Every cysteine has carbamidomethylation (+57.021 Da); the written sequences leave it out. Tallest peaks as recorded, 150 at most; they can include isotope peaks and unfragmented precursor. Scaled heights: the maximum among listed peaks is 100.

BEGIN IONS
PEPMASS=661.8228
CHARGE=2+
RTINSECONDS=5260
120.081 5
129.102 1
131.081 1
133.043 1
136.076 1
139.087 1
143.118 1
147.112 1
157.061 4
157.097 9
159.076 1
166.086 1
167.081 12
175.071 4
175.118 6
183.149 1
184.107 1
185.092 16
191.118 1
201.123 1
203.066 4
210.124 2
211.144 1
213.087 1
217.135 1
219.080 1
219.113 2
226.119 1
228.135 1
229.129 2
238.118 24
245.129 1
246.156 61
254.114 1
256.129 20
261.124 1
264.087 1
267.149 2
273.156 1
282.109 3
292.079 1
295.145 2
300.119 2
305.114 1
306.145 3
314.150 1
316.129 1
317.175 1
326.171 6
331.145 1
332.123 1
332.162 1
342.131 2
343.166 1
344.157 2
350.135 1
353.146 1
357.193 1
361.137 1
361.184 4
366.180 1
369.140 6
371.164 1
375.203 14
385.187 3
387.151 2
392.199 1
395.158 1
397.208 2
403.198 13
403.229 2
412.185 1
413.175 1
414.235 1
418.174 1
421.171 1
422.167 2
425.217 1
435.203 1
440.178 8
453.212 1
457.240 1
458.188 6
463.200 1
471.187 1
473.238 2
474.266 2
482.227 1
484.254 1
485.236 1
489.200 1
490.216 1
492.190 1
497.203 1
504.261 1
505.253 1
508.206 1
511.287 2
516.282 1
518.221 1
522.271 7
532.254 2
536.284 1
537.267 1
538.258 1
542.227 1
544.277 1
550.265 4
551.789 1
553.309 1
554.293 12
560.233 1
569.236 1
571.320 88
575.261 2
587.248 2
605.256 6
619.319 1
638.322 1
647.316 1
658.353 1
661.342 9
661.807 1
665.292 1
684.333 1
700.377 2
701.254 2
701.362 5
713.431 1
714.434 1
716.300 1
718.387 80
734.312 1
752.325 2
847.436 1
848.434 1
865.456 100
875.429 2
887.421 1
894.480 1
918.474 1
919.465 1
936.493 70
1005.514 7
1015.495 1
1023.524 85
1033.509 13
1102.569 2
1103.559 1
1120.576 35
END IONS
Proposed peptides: {"SDPSAFFPLDAR": 0.99}
Formula: C60H87N15O19; Theoretical neutral mass: 1321.6303 Da; Precursor error: +0.6 ppm; Share of listed intensity explained: 86%; Cleavages seen: 10 of 11; Protein match: Uncharacterized protein (g.13461, A0A1B6FSX0); Precursor neutral mass: 1321.631 Da; Residues whose order the peaks leave open: S1-D2
Annotated peaks: 865.456 = y7 | 571.320 = y5 | 1023.524 = y9 | 718.387 = y6 | 936.493 = y8 | 246.156 = y2 | 1120.576 = y10 | 238.118 = internal PSA-H2O | 256.129 = internal PSA | 185.092 = internal PS | 403.198 = internal PSAF | 554.293 = y5-NH3 | 167.081 = internal PS-H2O | 157.097 = internal PS-CO | 440.178 = b5-H2O | 1005.514 = y9-H2O | 458.188 = b5 | 175.118 = y1 | 369.140 = b4-H2O | 326.171 = internal PLD | 605.256 = b6 | 701.362 = y6-NH3 | 120.081 = imm(F) | 203.066 = b2 | 550.265 = internal PSAFF | 175.071 = a2 | 361.184 = y3 | 282.109 = b3-H2O | 306.145 = internal SAF | 752.325 = b7 | 300.119 = b3 | 344.157 = y3-NH3 | 587.248 = b6-H2O | 397.208 = internal PLDA | 387.151 = b4 | 473.238 = internal FPLD | 474.266 = y4 | 219.113 = internal AF | 229.129 = y2-NH3 | 267.149 = internal FF-CO | 295.145 = internal FF | 1102.569 = y10-H2O | 700.377 = y6-H2O | 131.081 = internal SA-CO | 245.129 = internal FP | 848.434 = y7-NH3 | 191.118 = internal AF-CO | 159.076 = internal SA | 553.309 = y5-H2O | 366.180 = internal AFF | 183.149 = internal PL-CO | 213.087 = internal DP | 211.144 = internal PL | 734.312 = b7-H2O | 453.212 = internal SAFF | 551.789 = y10-H2O^2+ | 918.474 = y8-H2O | 217.135 = internal FP-CO | 392.199 = internal FFP | 919.465 = y8-NH3 | 647.316 = internal PSAFFP | 457.240 = y4-NH3

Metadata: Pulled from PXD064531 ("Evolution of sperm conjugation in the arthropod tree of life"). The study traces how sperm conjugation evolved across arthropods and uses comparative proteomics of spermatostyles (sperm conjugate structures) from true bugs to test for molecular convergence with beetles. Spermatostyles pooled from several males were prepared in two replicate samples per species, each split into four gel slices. Sample details: organism: Cuerna striata; material: spermatostyles (pooled from several males); extract: SDS-PAGE gel slice, in-gel tryptic digest; fraction: gel slice 2. Proteins were subjected to digestion with trypsin. Spectra from Orbitrap Fusion Lumos.